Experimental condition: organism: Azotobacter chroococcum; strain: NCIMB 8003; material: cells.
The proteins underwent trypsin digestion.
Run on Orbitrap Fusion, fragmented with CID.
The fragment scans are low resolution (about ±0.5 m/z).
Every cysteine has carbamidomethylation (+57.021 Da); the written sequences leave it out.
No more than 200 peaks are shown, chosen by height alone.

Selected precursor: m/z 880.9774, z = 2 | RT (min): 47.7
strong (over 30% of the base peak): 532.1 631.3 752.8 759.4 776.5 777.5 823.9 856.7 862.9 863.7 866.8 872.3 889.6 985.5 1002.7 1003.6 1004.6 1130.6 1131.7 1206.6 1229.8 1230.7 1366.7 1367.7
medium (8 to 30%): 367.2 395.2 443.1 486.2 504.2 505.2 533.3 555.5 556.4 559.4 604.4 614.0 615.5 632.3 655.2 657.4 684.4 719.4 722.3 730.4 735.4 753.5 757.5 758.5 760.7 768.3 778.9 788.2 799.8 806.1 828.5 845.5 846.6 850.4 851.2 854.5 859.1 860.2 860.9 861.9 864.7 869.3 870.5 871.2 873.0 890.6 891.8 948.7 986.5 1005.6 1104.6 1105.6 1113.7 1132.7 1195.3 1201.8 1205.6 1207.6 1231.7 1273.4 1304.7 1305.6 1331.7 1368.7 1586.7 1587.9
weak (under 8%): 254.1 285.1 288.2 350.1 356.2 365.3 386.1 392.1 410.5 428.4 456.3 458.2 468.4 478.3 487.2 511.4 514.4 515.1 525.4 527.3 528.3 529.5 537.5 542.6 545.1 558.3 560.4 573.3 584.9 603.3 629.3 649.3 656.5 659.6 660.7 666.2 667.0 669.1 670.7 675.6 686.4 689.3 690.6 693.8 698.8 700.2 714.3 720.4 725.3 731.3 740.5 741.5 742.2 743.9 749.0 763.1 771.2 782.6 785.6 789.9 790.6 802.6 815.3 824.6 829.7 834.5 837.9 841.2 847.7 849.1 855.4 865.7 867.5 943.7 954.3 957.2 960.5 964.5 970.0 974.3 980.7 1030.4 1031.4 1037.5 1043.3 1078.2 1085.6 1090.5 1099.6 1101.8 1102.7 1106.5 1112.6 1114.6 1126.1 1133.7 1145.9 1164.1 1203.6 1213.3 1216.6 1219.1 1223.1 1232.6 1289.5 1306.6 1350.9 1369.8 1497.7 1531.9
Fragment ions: 288.2 -> y2 +LR; 559.4 -> y5 +GTI; 719.4 -> y6 +C; 776.5 -> y7 +G; 889.6 -> y8 +L; 1002.7 -> y9 +L; 1130.6 -> y10 +Q; 1229.8 -> y11 +V; 615.5 -> y11++; 1366.7 -> y12 +H; 752.8 -> y13++ +H; 788.2 -> y14++ +A; 823.9 -> y15++ +A; 395.2 -> b4; 532.1 -> b5 +H; 631.3 -> b6 +V; 759.4 -> b7 +Q; 985.5 -> b9 +LL; 1586.7 -> b15; 758.5 -> y7-H2O; 1113.7 -> y10-NH3; 854.5 -> b8-H2O; 367.2 -> a4; 504.2 -> a5; 603.3 -> a6; 872.3 -> precursor-H2O++; 533.3 -> b5 13C; 632.3 -> b6 13C; 720.4 -> y6 13C; 777.5 -> y7 13C; 890.6 -> y8 13C; 986.5 -> b9 13C; 1114.6 -> y10-NH3 13C; 1367.7 -> y12 13C
Best hit: DAAHHVQLLGCGTILR
Conf.: confident, 99%
Other possibilities: none found
Calculated mass: 1759.9152 Da | Precursor mass error: +14.2 ppm | Backbone bonds with an ion: 13 of 15 | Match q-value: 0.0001 | Precursor neutral mass: 1759.940 Da | Order taken from the database: G12-I14